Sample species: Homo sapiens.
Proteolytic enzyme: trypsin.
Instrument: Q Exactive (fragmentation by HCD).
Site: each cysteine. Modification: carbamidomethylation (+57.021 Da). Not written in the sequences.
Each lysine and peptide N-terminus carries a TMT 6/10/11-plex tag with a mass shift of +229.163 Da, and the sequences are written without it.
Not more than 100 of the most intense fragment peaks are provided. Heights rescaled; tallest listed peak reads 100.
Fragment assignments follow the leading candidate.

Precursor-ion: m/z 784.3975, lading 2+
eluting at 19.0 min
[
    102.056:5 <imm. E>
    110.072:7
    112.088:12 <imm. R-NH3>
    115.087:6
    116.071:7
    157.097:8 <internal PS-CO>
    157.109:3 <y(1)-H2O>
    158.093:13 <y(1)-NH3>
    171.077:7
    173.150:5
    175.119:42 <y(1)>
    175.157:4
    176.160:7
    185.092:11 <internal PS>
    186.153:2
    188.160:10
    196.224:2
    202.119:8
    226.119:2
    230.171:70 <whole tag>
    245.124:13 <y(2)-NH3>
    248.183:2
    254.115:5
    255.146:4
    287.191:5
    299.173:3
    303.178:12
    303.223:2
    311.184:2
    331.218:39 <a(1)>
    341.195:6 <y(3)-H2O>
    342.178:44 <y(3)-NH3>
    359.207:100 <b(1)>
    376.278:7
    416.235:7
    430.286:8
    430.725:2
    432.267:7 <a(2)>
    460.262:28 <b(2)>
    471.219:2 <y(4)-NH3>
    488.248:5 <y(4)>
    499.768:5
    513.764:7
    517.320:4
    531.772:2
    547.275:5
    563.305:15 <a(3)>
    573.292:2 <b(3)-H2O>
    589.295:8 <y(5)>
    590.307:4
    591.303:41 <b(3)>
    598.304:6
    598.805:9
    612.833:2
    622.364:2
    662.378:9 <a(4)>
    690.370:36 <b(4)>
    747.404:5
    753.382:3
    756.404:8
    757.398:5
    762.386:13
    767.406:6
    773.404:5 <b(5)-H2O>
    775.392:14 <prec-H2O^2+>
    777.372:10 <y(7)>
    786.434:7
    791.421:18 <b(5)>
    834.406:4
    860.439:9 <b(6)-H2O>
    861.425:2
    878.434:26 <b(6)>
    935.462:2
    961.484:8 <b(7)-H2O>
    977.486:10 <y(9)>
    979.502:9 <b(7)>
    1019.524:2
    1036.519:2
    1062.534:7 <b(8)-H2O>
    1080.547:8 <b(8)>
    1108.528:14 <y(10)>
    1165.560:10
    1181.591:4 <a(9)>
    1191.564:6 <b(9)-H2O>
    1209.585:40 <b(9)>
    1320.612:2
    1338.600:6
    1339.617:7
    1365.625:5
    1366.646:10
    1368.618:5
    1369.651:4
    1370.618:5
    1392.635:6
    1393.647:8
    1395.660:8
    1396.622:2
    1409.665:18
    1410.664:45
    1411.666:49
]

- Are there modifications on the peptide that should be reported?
  No.

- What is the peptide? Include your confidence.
  ETMVTSTTEPSR
P(correct): 0.99

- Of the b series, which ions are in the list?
  b1, b2, b3, b4, b5, b6, b7, b8 and b9.

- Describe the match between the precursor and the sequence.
  Expected m/z 784.3954; deviation +2.7 ppm.